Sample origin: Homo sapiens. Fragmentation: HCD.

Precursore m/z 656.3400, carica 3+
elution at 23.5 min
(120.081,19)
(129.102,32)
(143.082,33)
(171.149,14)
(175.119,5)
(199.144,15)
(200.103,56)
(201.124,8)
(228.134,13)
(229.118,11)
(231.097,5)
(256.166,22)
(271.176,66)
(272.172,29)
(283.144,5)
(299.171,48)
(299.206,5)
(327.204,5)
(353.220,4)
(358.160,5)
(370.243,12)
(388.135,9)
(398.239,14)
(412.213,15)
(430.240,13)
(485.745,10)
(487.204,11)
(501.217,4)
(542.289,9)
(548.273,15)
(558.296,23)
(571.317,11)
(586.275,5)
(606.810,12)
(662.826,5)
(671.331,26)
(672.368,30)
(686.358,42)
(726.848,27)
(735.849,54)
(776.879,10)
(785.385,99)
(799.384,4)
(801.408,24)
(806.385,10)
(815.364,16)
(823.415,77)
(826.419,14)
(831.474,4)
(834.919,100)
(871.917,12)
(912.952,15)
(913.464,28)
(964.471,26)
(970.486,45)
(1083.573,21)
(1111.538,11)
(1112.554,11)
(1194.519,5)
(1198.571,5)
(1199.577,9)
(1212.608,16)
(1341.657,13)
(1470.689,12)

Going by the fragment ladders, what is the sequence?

Taking the precursor at m/z 656.3400 with its charge of 3+, we get a neutral mass of 1965.998 Da.

y series, read from the C-terminus, starting from water plus a proton (19.018):
y1 175.119: +156.101 = R
y2 272.172: +97.053 = P
y4 430.240: +158.068 = a gap consistent with A + S, or G + T
y5 558.296: +128.056 = Q
y6 686.358: +128.062 = Q
y7 823.415: +137.057 = H
y8 970.486: +147.071 = F
y9 1083.573: +113.087 = L/I
y10 1212.608: +129.035 = E
y11 1341.657: +129.049 = E
y12 1470.689: +129.032 = E
End of the y ladder to MH+: 496.32 = an unread stretch

The b series is read from the N-terminus and starts from a proton (1.007):
b2 143.082: +142.075 = a gap consistent with A + A
b3 200.103: +57.021 = G
b4 299.171: +99.068 = V
b5 398.239: +99.068 = V

Given the precursor mass, the b ion at 398.239 and the y ion at 1470.689 break bonds that are 99.08 apart: V

These singly charged ions give only part of the sequence: (142.075 Da)GVVVEEELFHQQ(158.068 Da)PR. L = Leu or Ile.

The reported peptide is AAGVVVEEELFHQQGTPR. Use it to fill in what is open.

142.075 = AA (calculated 142.074)
158.068 = GT (calculated 158.069)
The peptide's calculated mass is 1965.991 Da.

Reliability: 0.99
Labelled peaks: 120.08 immonium F, 143.08 b2, 171.15 internal-VV-CO, 175.12 y1, 199.14 internal-VV, 200.10 b3, 201.12 internal-VE-CO, 228.13 internal-AGV, 229.12 internal-VE, 256.17 internal-GVV, 271.18 a4, 272.17 y2, 299.17 b4, 327.20 internal-AGVV, 358.16 internal-VEE, 370.24 a5, 388.14 internal-EEE, 398.24 b5, 412.21 y7(2+), 430.24 y4, 485.75 y8(2+), 487.20 internal-VEEE, 501.22 internal-EEEL, 542.29 y9(2+), 558.30 y5, 606.81 y10(2+), 662.83 y11-NH3(2+), 671.33 y11(2+), 686.36 y6, 726.85 y12-H2O(2+), 735.85 y12(2+), 776.88 y13-NH3(2+), 785.39 y13(2+), 806.39 y7-NH3, 823.42 y7, 834.92 y14(2+), 970.49 y8, 1083.57 y9, 1212.61 y10, 1341.66 y11, 1470.69 y12